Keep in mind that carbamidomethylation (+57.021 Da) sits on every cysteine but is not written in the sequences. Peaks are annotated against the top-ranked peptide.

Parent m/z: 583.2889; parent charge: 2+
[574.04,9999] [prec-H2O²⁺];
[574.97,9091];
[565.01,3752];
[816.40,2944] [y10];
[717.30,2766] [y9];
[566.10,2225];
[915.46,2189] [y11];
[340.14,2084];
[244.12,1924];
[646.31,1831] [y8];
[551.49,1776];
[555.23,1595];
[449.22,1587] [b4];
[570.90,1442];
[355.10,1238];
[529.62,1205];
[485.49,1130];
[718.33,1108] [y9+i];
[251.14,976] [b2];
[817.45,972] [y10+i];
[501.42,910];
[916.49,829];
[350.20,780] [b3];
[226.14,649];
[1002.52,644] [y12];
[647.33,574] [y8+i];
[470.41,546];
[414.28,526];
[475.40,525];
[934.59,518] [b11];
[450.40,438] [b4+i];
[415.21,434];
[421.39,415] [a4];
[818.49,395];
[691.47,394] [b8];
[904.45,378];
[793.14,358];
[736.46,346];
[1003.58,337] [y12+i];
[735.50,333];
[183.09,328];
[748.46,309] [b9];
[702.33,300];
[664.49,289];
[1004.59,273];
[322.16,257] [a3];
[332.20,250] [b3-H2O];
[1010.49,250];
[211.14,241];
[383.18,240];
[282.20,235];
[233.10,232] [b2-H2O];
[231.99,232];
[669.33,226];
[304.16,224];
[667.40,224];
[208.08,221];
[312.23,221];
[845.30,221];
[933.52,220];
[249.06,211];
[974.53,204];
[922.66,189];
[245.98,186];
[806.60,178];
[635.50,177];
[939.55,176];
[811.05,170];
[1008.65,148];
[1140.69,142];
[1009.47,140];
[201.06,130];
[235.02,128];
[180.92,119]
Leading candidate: [+26.0157]-HSVVAGGGGGEGR
Estimated probability: 0.85
Modified residues: an acetaldehyde adduct on the N-terminus; Intensity explained: 43%; Bonds covered: 8 of 12; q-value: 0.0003; Organism: Homo sapiens; Observed mass: 1164.563 Da; Stretches of unproven order: G10-E11, G12-R13

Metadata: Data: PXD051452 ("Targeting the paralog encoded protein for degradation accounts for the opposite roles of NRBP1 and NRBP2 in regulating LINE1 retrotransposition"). The material is from Homo sapiens. Sample conditions: strain: MCF-7; material: cells; extract: immunoprecipitate, in-gel trypsin digest. The digesting enzyme was trypsin. MS2 resolution: low (0.5 m/z tolerance).